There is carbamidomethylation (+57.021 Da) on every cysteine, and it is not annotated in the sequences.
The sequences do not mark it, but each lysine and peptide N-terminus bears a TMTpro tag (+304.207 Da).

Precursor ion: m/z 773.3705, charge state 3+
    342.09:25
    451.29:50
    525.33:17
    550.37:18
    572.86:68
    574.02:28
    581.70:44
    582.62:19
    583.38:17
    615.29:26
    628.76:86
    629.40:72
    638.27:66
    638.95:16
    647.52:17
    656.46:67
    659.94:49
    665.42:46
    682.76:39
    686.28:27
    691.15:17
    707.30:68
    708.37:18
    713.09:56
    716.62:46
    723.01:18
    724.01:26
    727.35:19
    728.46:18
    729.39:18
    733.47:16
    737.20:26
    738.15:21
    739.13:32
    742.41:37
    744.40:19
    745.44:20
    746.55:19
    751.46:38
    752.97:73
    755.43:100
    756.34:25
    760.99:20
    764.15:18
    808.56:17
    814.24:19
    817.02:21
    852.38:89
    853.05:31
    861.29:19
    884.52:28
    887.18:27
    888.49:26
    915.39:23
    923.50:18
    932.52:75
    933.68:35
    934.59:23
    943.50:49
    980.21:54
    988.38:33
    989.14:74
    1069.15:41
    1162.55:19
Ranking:
1. LENEGDSLLQTQACLCY | probable, 90%
Mods: only the fixed ones; Molecular formula: C91[13C]7H157N23[15N]2O35S2; Theoretical neutral mass: 2317.0891 Da; Matched intensity: 36%; Bonds covered: 9 of 16; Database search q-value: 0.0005
Matched peaks:
y2 342.09
b8-H2O(2+) 572.86
b8(2+) 581.70
y4 615.29
b9-H2O(2+) 629.40
b9(2+) 638.27
y5 686.28
b11(2+) 752.97
y6 814.24
b12(2+) 817.02
b13(2+) 852.38
y7 915.39
b14-H2O(2+) 923.50
b14(2+) 932.52
b15-H2O(2+) 980.21
b15(2+) 989.14
b16(2+) 1069.15
b8 1162.55

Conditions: The sample originates from Homo sapiens. The study tested whether extending the post-mortem interval from 12 to 18 hours changes transcript and protein abundance in human donor retinas. Paired eyes from 7 donors were used: the right eye retina was preserved at 12 hours and the left eye at 18 hours. Proteins were measured by TMTpro 16-plex quantitative proteomics, with all samples in one multiplex split into high-pH fractions. The sample: material: retina (macular punch inferior to fovea); mixed in multiplex: post-mortem interval 12 h and 18 h, 7 donors; fraction: high pH fraction 21% acetonitrile. Digestion was done with trypsin. Instrument: Orbitrap Eclipse, CID. Expect fragment mass errors of up to 0.5 m/z.